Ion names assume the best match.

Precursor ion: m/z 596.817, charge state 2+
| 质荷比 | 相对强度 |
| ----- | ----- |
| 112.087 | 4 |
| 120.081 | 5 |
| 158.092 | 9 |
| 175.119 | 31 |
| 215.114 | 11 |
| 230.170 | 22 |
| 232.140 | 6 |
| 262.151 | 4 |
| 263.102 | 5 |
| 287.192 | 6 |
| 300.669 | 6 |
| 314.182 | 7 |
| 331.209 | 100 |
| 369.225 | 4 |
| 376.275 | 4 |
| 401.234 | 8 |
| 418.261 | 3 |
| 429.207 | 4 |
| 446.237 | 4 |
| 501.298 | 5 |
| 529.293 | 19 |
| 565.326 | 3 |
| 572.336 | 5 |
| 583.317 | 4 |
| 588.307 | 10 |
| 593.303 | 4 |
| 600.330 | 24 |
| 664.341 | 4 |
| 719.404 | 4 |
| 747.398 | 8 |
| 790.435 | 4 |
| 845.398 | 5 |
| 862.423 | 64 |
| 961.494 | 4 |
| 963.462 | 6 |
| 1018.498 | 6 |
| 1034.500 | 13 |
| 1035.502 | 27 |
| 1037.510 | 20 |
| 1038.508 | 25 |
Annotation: 175.12 is y1; 232.14 is y2; 331.21 is y3; 446.24 is y4; 593.30 is y5; 664.34 is y6; 287.19 is b1; 401.23 is b2; 529.29 is b3; 600.33 is b4; 747.40 is b5; 862.42 is b6; 961.49 is b7; 158.09 is y1-17; 215.11 is y2-17; 314.18 is y3-17; 429.21 is y4-17; 845.40 is b6-17; 501.30 is a3; 572.34 is a4; 719.40 is a5; 588.31 is parent-17(2+); 263.10 is FD internal; 112.09 is imm R-17; 120.08 is imm F; 230.17 is intact tag
Sequence: [TMT6plex]-GNQAFDVGR
P(correct): 0.99
Modified residues: a TMT 6/10/11-plex tag on the N-terminus; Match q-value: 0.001; From protein: Cation-independent mannose-6-phosphate receptor (Igf2r, Q07113); Position in protein: 234-242; Organism: Mus musculus; Precursor neutral mass: 1191.619 Da; Residues whose order the peaks leave open: none

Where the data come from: The study's record names Homo sapiens and Mus musculus. The study identifies ubiquitination substrates of the E3 ligase TRIM2 with ubiquitin-specific proximity labelling and TMT proteomics in transfected HEK293-T cells, maps TMEM106B ubiquitination sites and interactors, and profiles the full proteome of wild type versus TRIM2/TRIM3 double knockout mouse stem cell-derived neurons. Conditions of this sample: method: TMT isobaric labelling, high pH reversed-phase fractionation, nanoLC-MS/MS DDA; fraction: fraction 7. Cleaved with trypsin. Fragmentation type: HCD.